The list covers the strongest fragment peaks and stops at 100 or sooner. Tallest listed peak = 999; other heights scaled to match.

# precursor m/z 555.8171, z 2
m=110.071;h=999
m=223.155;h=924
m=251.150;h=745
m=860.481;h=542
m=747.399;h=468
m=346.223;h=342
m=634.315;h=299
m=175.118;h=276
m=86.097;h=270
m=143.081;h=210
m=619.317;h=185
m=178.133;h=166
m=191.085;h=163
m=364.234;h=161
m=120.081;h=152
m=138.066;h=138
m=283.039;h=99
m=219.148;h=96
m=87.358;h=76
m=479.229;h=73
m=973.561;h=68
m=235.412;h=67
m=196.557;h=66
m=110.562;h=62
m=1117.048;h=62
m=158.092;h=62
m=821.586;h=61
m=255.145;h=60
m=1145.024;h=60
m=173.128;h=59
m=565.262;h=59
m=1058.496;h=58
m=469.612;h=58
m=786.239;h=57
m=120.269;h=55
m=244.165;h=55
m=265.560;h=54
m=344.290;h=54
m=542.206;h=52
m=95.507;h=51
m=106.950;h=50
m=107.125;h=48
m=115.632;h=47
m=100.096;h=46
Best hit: HLIIGVTSDR
Probability: 0.99
Mods: none
Elemental formula: C48H83N15O15
Calculated mass: 1109.6193 Da
Error: +0.3 ppm
Explained intensity: 66%
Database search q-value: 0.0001
Measured neutral mass: 1109.620 Da
Order not fixed by the main ion series: G5-D9
Ions assigned: 175.118 y1; 634.315 y6; 747.399 y7; 860.481 y8; 973.561 y9; 251.150 b2; 364.234 b3; 158.092 y1-NH3; 346.223 b3-H2O; 223.155 a2; 86.097 immonium L/I; 110.071 immonium H

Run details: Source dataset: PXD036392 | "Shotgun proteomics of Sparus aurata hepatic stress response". Sample source (organism): Sparus aurata. Protease used: trypsin. Measurements were performed with Q Exactive as the instrument.